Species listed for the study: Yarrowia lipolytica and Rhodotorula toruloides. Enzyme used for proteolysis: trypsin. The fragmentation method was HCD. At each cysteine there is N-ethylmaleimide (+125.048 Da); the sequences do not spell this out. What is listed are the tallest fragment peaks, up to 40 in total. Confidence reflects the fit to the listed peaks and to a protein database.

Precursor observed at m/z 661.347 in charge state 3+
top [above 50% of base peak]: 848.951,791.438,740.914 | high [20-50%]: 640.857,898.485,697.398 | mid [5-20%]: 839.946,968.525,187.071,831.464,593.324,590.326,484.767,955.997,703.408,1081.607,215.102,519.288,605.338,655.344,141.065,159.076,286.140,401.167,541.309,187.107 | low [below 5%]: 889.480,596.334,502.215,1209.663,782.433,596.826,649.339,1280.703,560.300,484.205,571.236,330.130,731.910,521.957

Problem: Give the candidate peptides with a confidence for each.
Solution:
  ADVDTSLAQLHQLAGTVSR 0.99

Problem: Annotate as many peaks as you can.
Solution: 519.288 = y5 | 590.326 = y6 | 703.408 = y7 | 831.464 = y8 | 968.525 = y9 | 484.767 = y9(2+) | 1081.607 = y10 | 541.309 = y10(2+) | 1209.663 = y11 | 605.338 = y11(2+) | 1280.703 = y12 | 640.857 = y12(2+) | 697.398 = y13(2+) | 740.914 = y14(2+) | 791.438 = y15(2+) | 848.951 = y16(2+) | 898.485 = y17(2+) | 955.997 = y18(2+) | 187.071 = b2 | 286.140 = b3 | 401.167 = b4 | 502.215 = b5 | 596.334 = y11-18(2+) | 596.826 = y11-17(2+) | 731.910 = y14-18(2+) | 782.433 = y15-18(2+) | 839.946 = y16-18(2+) | 889.480 = y17-18(2+) | 484.205 = b5-18 | 571.236 = b6-18 | 159.076 = a2 | 655.344 = precursor-18(3+) | 187.107 = internal VS | 215.102 = internal DV | 330.130 = internal DVD

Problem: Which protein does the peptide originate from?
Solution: t-SNARE affecting a late Golgi compartment protein 1 (FGENESH: predicted gene_18.23, A0A0K3CVZ9, Rhodotorula toruloides), residues 11 to 29.